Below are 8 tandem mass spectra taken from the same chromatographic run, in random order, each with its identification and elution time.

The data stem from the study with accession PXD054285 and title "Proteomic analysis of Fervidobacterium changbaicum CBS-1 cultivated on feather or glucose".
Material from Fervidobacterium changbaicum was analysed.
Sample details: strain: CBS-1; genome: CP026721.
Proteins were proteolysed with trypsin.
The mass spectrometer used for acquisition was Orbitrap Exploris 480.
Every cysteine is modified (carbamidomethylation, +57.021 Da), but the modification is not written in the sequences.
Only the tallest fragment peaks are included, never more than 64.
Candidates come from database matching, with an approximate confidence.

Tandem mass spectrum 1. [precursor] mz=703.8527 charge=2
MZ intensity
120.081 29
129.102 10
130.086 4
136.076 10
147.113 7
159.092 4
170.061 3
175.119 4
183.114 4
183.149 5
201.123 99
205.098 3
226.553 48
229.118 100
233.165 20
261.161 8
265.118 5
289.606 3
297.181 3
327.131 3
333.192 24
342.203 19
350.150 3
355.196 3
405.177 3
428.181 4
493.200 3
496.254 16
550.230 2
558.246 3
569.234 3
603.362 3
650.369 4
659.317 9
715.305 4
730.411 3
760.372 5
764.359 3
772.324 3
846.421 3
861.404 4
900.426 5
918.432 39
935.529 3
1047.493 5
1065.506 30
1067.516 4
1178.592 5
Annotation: y1 +K at 147.113 | y2 +W at 333.192 | y3 +Y at 496.254 | y4 +Y at 659.317 | y5 +T at 760.372 | y6 +T at 861.404 | y7 +G at 918.432 | y8 +F at 1065.506 | y9 +L at 1178.592 | b2 +DL at 229.118 | b3 +L at 342.203 | y1-H2O at 129.102 | y1-NH3 at 130.086 | y7-H2O at 900.426 | y8-H2O at 1047.493 | a2 at 201.123 | internal FG at 205.098 | internal LF-CO at 233.165 | internal LF at 261.161 | internal TY at 265.118 | internal YY at 327.131 | internal YW at 350.150 | internal TYY at 428.181 | immonium F at 120.081 | immonium Y at 136.076 | immonium W at 159.092
Candidates, best first: {"DLLFGTTYYWK": "99%"}
RT (min): 97.3

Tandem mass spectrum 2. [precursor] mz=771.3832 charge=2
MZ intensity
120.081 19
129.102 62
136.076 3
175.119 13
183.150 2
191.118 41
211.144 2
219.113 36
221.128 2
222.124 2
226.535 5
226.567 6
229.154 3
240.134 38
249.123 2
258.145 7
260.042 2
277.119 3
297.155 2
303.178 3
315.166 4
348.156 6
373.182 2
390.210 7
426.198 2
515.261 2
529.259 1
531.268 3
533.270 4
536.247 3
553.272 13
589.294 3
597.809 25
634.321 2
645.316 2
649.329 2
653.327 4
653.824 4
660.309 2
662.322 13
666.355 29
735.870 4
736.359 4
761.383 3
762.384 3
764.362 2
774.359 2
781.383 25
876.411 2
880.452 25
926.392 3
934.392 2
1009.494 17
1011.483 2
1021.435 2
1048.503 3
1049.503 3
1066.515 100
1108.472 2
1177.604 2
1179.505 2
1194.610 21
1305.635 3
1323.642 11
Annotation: y1 +R at 175.119 | y2 +Q at 303.178 | y3 +S at 390.210 | y4 +Y at 553.272 | y5 +I at 666.355 | y6 +D at 781.383 | y7 +V at 880.452 | y8 +E at 1009.494 | y9 +G at 1066.515 | y10 +K at 1194.610 | y10 2+ at 597.809 | y11 +E at 1323.642 | y12 2+ +F at 735.870 | b2 +AF at 219.113 | b3 +E at 348.156 | b5 +KG at 533.270 | b7 +EV at 761.383 | b8 +D at 876.411 | y3-NH3 at 373.182 | y4-NH3 at 536.247 | y5-NH3 at 649.329 | y6-NH3 at 764.362 | y9-H2O at 1048.503 | y10-NH3 2+ at 589.294 | y11-H2O at 1305.635 | y11-H2O 2+ at 653.327 | b5-H2O at 515.261 | a2 at 191.118 | parent-H2O 2+ at 762.384 | internal EK-H2O at 240.134 | internal FE-CO at 249.123 | internal EK at 258.145 | internal FE at 277.119 | internal EKG-H2O at 297.155 | internal EKG at 315.166 | immonium F at 120.081 | immonium Y at 136.076 | y11-H2O 2+ M+1 at 653.824 | y9-H2O M+1 at 1049.503
Candidates, best first: {"AFEKGEVDIYSQR": "99%"}
RT (min): 54.9

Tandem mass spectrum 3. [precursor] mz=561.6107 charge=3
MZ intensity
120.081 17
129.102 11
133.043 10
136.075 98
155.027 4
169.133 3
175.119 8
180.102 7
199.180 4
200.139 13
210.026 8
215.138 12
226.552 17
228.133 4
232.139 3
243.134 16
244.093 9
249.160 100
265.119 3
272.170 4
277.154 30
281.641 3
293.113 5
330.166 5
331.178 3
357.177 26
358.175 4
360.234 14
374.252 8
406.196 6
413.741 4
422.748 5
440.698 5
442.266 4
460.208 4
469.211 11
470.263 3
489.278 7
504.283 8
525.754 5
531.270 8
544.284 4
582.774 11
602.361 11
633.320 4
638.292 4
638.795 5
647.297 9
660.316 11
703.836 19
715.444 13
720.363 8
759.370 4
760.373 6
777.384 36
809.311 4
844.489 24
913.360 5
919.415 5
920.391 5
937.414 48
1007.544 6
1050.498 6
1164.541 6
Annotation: y3 +GRK at 360.234 | y7 at 720.363 | y8 +G at 777.384 | y9 +C at 937.414 | y9 2+ at 469.211 | y10 +I at 1050.498 | y10 2+ at 525.754 | y11 +N at 1164.541 | y11 2+ at 582.774 | y12 2+ +E at 647.297 | y13 2+ +L at 703.836 | y14 2+ +I at 760.373 | b2 +YI at 277.154 | b5 +LEN at 633.320 | y1-H2O at 129.102 | y5-H2O at 544.284 | y8-H2O at 759.370 | y9-NH3 at 920.391 | y9-H2O 2+ at 460.208 | y12-H2O 2+ at 638.292 | a2 at 249.160 | internal NI-CO at 200.139 | internal LE-CO at 215.138 | internal NI at 228.133 | internal LE at 243.134 | internal EN at 244.093 | internal LEN at 357.177 | internal ILEN at 470.263 | immonium C(cam) at 133.043 | immonium Y at 136.075 | y12-H2O 2+ M+1 at 638.795
Candidates, best first: {"YILENICGGTSN[+0.9840]GRK": "95%"}
RT (min): 46.6

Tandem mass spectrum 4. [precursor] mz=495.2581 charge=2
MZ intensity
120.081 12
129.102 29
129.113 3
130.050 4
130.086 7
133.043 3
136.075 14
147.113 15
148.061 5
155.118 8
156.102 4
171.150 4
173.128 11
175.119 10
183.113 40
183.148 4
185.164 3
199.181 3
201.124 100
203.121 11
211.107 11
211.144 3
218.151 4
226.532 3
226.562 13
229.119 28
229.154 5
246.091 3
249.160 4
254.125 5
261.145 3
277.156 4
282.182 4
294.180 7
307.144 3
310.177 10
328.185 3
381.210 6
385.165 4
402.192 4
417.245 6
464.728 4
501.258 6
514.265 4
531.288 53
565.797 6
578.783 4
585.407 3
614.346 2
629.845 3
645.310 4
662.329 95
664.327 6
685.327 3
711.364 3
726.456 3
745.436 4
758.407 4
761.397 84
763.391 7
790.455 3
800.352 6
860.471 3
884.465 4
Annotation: y1 +E at 148.061 | y2 +L at 261.145 | y3 +R at 417.245 | y4 +N at 531.288 | y5 +M at 662.329 | y6 +V at 761.397 | y7 +V at 860.471 | b2 +EV at 229.119 | b3 +V at 328.185 | y1-H2O at 130.050 | y4-NH3 at 514.265 | y5-NH3 at 645.310 | b2-H2O at 211.107 | b3-H2O at 310.177 | b6-H2O at 711.364 | a2 at 201.124 | internal MN at 246.091 | internal MNR at 402.192 | internal VMNR at 501.258 | immonium R at 129.113
Candidates, best first: {"EVVMNRLE": "99%"}
RT (min): 39.3

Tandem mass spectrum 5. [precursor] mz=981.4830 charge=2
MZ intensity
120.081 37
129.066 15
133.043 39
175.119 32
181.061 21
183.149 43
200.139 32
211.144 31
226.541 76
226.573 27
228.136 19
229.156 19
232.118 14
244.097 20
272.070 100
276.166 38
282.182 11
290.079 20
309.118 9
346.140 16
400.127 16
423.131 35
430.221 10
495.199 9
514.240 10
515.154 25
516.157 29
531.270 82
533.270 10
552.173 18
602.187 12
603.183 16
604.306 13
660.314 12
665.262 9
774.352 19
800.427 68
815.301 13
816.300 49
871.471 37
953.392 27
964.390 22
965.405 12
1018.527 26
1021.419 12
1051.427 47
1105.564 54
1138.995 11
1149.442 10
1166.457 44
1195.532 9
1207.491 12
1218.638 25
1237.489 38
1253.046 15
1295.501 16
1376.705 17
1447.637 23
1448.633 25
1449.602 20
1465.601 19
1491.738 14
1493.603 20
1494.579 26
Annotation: y1 +R at 175.119 | y2 +T at 276.166 | y6 at 604.306 | y8 +PV at 800.427 | y9 +A at 871.471 | y10 +F at 1018.527 | y11 +S at 1105.564 | y12 +L at 1218.638 | y14 +GT at 1376.705 | y15 +D at 1491.738 | b2 +NI at 228.136 | a2 at 200.139 | immonium F at 120.081
Candidates, best first: {"NINEDGTLSFAPVGGVDTR": "99%"}
RT (min): 73.6

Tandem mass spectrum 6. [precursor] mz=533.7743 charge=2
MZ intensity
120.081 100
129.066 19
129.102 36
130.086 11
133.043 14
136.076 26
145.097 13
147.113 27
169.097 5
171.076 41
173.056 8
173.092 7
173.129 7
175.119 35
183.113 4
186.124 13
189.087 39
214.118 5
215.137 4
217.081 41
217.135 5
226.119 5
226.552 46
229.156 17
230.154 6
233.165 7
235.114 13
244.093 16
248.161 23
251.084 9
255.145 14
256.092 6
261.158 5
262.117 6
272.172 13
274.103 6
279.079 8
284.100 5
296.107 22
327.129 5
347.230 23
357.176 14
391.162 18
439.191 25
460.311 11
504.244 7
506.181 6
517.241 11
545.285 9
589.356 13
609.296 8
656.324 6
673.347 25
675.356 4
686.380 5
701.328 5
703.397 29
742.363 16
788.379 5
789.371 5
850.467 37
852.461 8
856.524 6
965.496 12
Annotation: y1 +K at 147.113 | y2 +T at 248.161 | y3 +V at 347.230 | y4 +I at 460.311 | y5 +E at 589.356 | y6 +N at 703.397 | y7 +F at 850.467 | y8 +D at 965.496 | b2 +TD at 217.081 | y1-H2O at 129.102 | y1-NH3 at 130.086 | y2-H2O at 230.154 | y6-NH3 at 686.380 | a2 at 189.087 | internal NEI at 357.176 | internal FNE at 391.162 | internal FNEI at 504.244 | immonium F at 120.081
Candidates, best first: {"TDFNEIVTK": "99%"}
RT (min): 47.0

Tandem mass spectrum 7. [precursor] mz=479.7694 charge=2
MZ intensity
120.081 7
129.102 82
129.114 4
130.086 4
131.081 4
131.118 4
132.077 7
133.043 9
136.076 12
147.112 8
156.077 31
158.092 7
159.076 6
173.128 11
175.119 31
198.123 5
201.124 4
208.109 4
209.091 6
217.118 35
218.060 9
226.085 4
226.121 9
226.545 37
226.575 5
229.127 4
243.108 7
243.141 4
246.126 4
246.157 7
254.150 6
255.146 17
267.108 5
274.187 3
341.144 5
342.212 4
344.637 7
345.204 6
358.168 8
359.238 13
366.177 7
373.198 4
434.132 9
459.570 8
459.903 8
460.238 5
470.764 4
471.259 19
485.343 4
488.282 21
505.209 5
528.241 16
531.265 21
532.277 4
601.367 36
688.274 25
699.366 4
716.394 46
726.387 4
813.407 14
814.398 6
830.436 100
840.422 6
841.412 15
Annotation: y1 +R at 175.119 | y2 +A at 246.157 | y3 +L at 359.238 | y4 +E at 488.282 | y5 +L at 601.367 | y6 +D at 716.394 | y7 +N at 830.436 | b2 +KN at 243.141 | b3 +D at 358.168 | b4 +L at 471.259 | y1-NH3 at 158.092 | y2-NH3 at 229.127 | y3-NH3 at 342.212 | y6-NH3 at 699.366 | y7-NH3 at 813.407 | b2-NH3 at 226.121 | b3-NH3 at 341.144 | parent-H2O 2+ at 470.764 | immonium R at 129.114
Candidates, best first: {"KNDLELAR": "99%"}
RT (min): 21.6

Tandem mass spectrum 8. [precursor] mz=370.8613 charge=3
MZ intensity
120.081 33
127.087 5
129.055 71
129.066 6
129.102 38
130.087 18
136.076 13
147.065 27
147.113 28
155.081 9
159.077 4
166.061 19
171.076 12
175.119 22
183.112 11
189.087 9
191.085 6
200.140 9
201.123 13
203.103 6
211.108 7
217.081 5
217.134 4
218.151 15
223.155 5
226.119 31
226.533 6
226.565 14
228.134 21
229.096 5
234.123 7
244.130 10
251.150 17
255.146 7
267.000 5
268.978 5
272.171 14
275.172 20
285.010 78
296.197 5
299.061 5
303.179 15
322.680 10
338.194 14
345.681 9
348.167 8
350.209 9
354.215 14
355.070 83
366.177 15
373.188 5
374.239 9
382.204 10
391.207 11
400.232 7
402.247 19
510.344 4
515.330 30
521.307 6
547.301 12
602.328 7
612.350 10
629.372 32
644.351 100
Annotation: y1 +R at 175.119 | y2 +P at 272.171 | y3 +Q at 400.232 | y4 +F at 547.301 | y5 +P at 644.351 | y5 2+ at 322.680 | y6 2+ +H at 391.207 | b2 +TD at 217.081 | y2-NH3 at 255.146 | a2 at 189.087 | internal DIH at 366.177 | internal PFQ at 373.188 | immonium F at 120.081
Candidates, best first: {"TDIHPFQPR": "99%"}
RT (min): 30.7